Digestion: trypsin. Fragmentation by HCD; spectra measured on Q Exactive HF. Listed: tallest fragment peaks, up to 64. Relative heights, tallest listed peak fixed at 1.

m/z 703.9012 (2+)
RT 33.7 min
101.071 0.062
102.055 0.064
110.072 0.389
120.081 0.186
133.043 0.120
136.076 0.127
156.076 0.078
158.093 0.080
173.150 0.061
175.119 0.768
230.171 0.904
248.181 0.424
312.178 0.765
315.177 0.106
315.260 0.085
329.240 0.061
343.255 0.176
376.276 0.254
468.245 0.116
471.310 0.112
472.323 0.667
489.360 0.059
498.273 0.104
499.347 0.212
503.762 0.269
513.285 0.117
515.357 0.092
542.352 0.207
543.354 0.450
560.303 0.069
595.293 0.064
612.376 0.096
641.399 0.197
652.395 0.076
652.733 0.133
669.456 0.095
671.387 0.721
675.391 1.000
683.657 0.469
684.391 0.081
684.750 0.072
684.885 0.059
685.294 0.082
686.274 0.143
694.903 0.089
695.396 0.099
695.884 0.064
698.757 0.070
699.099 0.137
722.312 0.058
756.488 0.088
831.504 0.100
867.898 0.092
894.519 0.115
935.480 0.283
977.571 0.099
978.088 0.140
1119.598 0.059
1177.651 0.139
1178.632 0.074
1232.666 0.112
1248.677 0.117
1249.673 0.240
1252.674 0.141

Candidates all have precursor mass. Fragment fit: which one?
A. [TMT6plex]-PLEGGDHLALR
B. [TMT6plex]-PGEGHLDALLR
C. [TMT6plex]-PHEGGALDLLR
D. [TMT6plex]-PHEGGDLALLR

The answer is B.

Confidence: 95%
Fragment matches: 102.055 imm. E, 110.072 imm. H, 158.093 y1-NH3, 175.119 y1, 230.171 intact tag, 468.245 b7++, 472.323 y4, 503.762 b8++, 513.285 b3, 560.303 b9++, 694.903 prec-H2O++, 695.396 prec-NH3++, 894.519 y8, 935.480 b7, 1119.598 b9, 1232.666 b10